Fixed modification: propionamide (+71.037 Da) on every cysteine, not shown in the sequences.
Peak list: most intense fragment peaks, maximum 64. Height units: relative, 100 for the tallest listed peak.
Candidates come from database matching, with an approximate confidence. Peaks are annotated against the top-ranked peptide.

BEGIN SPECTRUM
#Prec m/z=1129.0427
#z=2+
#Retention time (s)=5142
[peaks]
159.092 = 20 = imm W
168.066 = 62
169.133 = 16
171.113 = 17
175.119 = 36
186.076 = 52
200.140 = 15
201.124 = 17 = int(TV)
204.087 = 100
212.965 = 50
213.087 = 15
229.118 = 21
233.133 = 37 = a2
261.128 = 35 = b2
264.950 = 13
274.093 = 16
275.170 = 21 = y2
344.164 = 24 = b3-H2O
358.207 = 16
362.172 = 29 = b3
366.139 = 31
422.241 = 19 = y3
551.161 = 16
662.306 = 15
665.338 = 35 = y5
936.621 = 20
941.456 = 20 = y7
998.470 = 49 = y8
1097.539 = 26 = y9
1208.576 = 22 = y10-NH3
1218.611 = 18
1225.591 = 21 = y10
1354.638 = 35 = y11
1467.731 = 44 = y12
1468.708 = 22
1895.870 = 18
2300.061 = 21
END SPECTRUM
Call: M(ox)LTVDDVLEQVGEFGWFQK
Conf.: firm
Other candidates: n/a
Mods: oxidation on M1
Mass error: -2.8 ppm
Taxon: Bos taurus
Precursor neutral mass: 2256.071 Da
Residues the ladder does not order: M1-L2, V4-V7, E13-F14, G15-W16, Q18-K19

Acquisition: This one is from Bos taurus. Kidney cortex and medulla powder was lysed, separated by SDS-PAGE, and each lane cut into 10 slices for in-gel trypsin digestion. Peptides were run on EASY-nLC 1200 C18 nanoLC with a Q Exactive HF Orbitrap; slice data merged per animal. The sample: strain: German Holstein; material: kidney cortex and medulla; medium: total mixed ration, 15% crude protein. The digestion used trypsin. Mass spectrometer used: Q Exactive HF.